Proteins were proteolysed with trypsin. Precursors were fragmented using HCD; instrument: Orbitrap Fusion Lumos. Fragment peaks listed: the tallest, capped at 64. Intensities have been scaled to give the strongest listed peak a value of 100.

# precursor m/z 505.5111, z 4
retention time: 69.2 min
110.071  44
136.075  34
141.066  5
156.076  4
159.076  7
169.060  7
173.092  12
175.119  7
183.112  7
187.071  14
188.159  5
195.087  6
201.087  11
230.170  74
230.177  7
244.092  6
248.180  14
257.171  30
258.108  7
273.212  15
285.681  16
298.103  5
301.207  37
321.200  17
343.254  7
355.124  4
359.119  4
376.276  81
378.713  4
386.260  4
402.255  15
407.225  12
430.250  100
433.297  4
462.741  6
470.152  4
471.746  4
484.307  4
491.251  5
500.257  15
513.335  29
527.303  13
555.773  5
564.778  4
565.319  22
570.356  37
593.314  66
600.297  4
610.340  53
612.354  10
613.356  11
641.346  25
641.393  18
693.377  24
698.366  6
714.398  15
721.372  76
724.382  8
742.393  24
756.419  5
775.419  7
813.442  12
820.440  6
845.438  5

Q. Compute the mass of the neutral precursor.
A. In daltons, 2018.015, from (m/z − 1.00728) × 4.

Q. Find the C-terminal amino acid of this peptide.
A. Lysine (K)

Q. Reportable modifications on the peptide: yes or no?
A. Yes, it has a TMT 6/10/11-plex tag on the N-terminus and a TMT 6/10/11-plex tag on K15.

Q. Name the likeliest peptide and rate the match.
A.
1) [TMT6plex]-AEYQVAEGEGDAGHK[TMT6plex] | high

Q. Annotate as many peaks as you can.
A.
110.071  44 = immonium H
136.075  34 = immonium Y
141.066  5 = ?
156.076  4 = ?
159.076  7 = internal EG-CO
169.060  7 = internal EG-H2O
173.092  12 = internal AE-CO
175.119  7 = ?
183.112  7 = ?
187.071  14 = internal EG
188.159  5 = ?
195.087  6 = internal GH
201.087  11 = internal AE
230.170  74 = whole tag
230.177  7 = ?
244.092  6 = internal GEG
248.180  14 = ?
257.171  30 = y2^2
258.108  7 = internal AEG
273.212  15 = a1
285.681  16 = y3^2
298.103  5 = ?
301.207  37 = b1
321.200  17 = y4^2
343.254  7 = ?
355.124  4 = ?
359.119  4 = internal GEGD
376.276  81 = y1
378.713  4 = y5^2
386.260  4 = ?
402.255  15 = a2
407.225  12 = y6^2
430.250  100 = b2
433.297  4 = ?
462.741  6 = y7-H2O^2
470.152  4 = ?
471.746  4 = y7^2
484.307  4 = ?
491.251  5 = y8-H2O^2
500.257  15 = y8^2
513.335  29 = y2
527.303  13 = ?
555.773  5 = y9-H2O^2
564.778  4 = y9^2
565.319  22 = a3
570.356  37 = y3
593.314  66 = b3
600.297  4 = y10^2
610.340  53 = ?
612.354  10 = ?
613.356  11 = ?
641.346  25 = ?
641.393  18 = y4
693.377  24 = a4
698.366  6 = ?
714.398  15 = ?
721.372  76 = b4
724.382  8 = ?
742.393  24 = ?
756.419  5 = y5
775.419  7 = ?
813.442  12 = y6
820.440  6 = b5
845.438  5 = ?

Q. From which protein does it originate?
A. Periaxin (PRX, A0A8D1Q964), residues 1252 to 1266; the same sequence is also encoded elsewhere (other genes: 2).